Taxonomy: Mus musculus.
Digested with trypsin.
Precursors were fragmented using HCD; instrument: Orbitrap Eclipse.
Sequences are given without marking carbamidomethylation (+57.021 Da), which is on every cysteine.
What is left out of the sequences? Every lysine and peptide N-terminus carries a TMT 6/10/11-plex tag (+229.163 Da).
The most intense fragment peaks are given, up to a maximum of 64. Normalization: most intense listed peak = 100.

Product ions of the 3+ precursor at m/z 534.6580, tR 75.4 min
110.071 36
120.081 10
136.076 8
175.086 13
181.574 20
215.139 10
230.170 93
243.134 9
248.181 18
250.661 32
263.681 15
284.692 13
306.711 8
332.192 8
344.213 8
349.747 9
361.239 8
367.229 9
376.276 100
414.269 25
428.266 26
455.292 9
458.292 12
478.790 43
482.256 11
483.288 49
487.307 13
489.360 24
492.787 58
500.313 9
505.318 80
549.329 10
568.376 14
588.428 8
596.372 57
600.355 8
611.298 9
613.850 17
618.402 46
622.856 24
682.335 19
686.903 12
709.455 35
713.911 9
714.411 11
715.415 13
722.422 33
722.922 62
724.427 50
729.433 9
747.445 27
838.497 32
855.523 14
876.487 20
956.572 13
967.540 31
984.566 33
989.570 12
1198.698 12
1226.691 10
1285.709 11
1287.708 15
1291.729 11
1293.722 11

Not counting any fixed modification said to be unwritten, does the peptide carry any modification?
Modifications to report: none.

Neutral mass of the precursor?
1600.952 Da [(m/z − 1.00728) × 3].

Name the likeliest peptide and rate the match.
NRILEEIEK
Reliability: 0.99
Next best: none found

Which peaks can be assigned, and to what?
mz,ion
376.276,y1
505.318,y2
618.402,y3
747.445,y4
876.487,y5
989.570,y6
344.213,b1
500.313,b2
250.661,b2++
855.523,b5
428.266,b5++
984.566,b6
492.787,b6++
549.329,b7++
1226.691,b8
613.850,b8++
487.307,y2-H2O
729.433,y4-H2O
483.288,b2-NH3
596.372,b3-NH3
709.455,b4-NH3
838.497,b5-NH3
967.540,b6-NH3
956.572,a6
1198.698,a8
215.139,internal LE-CO
243.134,internal LE
230.170,whole tag

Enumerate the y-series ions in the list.
y1, y2, y3, y4, y5 and y6.

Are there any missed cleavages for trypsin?
1 missed, following R2.

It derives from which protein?
Calmodulin-regulated spectrin-associated protein 3 (Camsap3, Q80VC9), residues 1147 to 1155.

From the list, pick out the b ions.
b1, b2, b5, b6, b7 and b8.